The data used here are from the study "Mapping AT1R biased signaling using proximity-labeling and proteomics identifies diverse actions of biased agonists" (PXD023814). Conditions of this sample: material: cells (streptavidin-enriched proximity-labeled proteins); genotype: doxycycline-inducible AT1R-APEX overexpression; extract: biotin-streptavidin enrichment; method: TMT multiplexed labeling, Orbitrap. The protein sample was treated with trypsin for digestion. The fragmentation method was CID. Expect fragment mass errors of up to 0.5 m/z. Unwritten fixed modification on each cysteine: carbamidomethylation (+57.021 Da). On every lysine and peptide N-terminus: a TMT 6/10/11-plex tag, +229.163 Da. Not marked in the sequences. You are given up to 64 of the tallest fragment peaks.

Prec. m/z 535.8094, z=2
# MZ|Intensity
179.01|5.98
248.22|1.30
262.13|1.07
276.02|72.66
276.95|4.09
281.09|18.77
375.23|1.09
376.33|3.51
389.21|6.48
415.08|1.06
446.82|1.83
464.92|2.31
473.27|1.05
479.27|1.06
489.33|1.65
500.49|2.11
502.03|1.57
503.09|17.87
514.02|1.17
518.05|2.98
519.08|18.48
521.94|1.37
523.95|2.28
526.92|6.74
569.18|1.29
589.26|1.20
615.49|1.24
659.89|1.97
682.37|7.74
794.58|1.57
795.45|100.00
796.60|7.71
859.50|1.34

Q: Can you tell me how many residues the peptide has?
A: It has 7 residues.

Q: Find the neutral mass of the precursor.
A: 1069.604 Da = 2 × (m/z − 1.00728).

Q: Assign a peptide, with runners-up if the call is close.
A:
* EPIILPC: very high, 98%

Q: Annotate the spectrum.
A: 179.01 is y(1)+, 276.02 is y(2)+, 389.21 is y(3)+, 682.37 is b(4)+, 795.45 is b(5)+, 526.92 is prec-H2O++, 796.60 is b(5)+ isotope

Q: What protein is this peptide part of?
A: Tripartite motif-containing protein 67 (TRIM67, Q6ZTA4), residues 16 to 22; it is shared, with other genes numbering 1.

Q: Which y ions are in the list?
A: y1, y2 and y3.

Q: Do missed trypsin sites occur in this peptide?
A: Missed cleavages: none.